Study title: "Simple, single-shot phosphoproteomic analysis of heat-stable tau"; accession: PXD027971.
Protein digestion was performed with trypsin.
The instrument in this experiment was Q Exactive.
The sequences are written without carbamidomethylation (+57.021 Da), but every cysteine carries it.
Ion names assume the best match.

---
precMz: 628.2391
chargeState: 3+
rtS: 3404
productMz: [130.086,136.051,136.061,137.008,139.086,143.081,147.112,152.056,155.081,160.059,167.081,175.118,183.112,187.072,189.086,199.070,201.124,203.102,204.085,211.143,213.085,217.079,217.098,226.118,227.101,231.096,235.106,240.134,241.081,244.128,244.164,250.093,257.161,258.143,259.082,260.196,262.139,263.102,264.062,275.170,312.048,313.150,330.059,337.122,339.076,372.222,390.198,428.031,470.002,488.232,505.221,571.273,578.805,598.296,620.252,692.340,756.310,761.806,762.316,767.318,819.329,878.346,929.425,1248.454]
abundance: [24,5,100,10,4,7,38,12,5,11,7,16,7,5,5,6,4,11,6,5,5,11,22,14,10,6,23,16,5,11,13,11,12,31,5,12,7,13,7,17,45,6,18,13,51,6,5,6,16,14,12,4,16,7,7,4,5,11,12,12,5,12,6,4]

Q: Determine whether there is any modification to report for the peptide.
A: Yes. Reportable: phosphorylation on S5.

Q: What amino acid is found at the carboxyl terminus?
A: Lysine (K)

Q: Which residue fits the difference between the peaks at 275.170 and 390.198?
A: The observed gap, 115.028, agrees with the residue mass of aspartate (D), 115.027.

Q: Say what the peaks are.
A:
130.086 → y(1)-NH3
147.112 → y(1)
235.106 → a(2)
257.161 → y(2)-H2O
258.143 → y(2)-NH3
263.102 → b(2)
275.170 → y(2)
390.198 → y(3)
505.221 → y(4)
620.252 → y(5)
761.806 → y(13)-H3PO4 2+
767.318 → y(6)
819.329 → y(14)-H3PO4 2+
878.346 → y(7)-NH3

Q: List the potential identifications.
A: FDGES(+79.97)DKEQFDDDQK
Assignment confidence: 0.99